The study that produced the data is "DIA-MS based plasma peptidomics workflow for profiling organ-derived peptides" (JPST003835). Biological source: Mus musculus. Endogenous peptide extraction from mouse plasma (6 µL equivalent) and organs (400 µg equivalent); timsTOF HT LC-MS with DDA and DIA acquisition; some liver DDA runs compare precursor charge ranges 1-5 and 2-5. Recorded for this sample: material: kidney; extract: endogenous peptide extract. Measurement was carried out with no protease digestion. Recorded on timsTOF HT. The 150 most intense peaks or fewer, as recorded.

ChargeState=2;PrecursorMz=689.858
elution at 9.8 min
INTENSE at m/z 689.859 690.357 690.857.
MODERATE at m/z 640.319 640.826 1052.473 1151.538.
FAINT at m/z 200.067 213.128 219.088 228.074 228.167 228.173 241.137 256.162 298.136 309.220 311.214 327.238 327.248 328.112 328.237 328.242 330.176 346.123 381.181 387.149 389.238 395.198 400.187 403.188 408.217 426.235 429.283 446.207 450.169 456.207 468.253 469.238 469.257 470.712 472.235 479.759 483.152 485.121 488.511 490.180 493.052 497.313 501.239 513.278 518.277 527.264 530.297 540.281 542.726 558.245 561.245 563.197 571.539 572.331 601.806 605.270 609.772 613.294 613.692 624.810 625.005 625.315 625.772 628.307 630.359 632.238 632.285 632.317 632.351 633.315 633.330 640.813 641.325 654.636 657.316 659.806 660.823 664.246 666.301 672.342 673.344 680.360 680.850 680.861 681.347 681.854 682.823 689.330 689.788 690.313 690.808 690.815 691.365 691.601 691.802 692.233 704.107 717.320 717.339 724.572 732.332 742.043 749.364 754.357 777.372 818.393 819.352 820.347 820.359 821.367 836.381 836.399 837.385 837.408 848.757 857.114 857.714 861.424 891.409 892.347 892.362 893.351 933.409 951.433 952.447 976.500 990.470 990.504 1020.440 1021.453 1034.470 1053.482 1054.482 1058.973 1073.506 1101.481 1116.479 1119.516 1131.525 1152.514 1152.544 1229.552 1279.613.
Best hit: VKVTDSGSSEEKL
Assignment confidence: 99%
Mods: none
Elemental formula: C57H99N15O24
Bonds covered: 9 of 12
Protein's organism: Mus musculus
Precursor neutral mass: 1377.701 Da
Order not fixed by the main ion series: G7-S9, K12-L13
Peaks accounted for: 228.173 -> b2, 327.238 -> b3, 328.112 -> internal SEE-H2O, 346.123 -> internal SEE, 389.238 -> y3, 518.277 -> y4, 640.319 -> y12^2, 640.826 -> y12^2+i, 641.325 -> y12^2+2i, 680.850 -> p-H2O^2, 681.347 -> p-NH3^2, 681.854 -> p-NH3^2+i, 689.859 -> p^2, 690.357 -> p^2+i, 690.857 -> p^2+2i, 691.365 -> p^2+3i, 732.332 -> y7-NH3, 749.364 -> y7, 818.393 -> y8-H2O, 836.399 -> y8, 837.408 -> y8+i, 861.424 -> b9, 933.409 -> y9-H2O, 951.433 -> y9, 990.470 -> b10, 1034.470 -> y10-H2O, 1052.473 -> y10, 1053.482 -> y10+i, 1054.482 -> y10+2i, 1119.516 -> b11, 1151.538 -> y11, 1152.544 -> y11+i, 1279.613 -> y12